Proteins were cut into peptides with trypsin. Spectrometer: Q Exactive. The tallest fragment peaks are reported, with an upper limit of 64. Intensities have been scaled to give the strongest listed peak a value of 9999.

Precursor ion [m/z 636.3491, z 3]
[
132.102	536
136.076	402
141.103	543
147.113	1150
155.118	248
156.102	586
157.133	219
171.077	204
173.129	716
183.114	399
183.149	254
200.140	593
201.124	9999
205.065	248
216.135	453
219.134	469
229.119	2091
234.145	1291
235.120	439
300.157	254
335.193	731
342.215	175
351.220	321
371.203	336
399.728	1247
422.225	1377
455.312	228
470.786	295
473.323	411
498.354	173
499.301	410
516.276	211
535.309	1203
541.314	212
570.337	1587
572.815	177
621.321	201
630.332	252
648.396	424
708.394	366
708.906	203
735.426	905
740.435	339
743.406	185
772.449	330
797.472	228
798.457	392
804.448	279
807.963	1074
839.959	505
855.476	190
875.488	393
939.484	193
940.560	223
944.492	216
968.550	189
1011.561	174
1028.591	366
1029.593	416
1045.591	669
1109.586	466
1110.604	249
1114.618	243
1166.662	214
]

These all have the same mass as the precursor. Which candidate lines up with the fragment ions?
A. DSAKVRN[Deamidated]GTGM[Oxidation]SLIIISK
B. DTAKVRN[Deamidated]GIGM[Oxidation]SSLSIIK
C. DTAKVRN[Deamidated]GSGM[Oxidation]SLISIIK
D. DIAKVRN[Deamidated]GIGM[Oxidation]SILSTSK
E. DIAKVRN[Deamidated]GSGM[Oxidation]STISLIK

D; DIAKVRN[Deamidated]GIGM[Oxidation]SILSTSK. The counts of b and y ions that match are 2 for A, 2 for B, 2 for C, 20 for D and 10 for E.

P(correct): 0.98
Peak labels:
y1 147.113
y2 234.145
y3 335.193
y4 422.225
y5 535.309
y6 648.396
y7 735.426
y9 939.484
y11 1109.586
y15^2 804.448
y16^2 839.959
b2 229.119
b3 300.157
b6^2 342.215
b7 798.457
b7^2 399.728
b8 855.476
b9 968.550
b12^2 630.332
b14^2 743.406
y2-H2O 216.135
y9-CH4SO 875.488
y11-CH4SO 1045.591
y15-CH4SO^2 772.449
y16-CH4SO^2 807.963
b12-H2O^2 621.321
a2 201.124
a9 940.560
int(AK) 200.140
int(GM[Oxidation]) 205.065
int(VRN[Deamidated]) 371.203
int(AKVR) 455.312
int(KVRN[Deamidated]) 499.301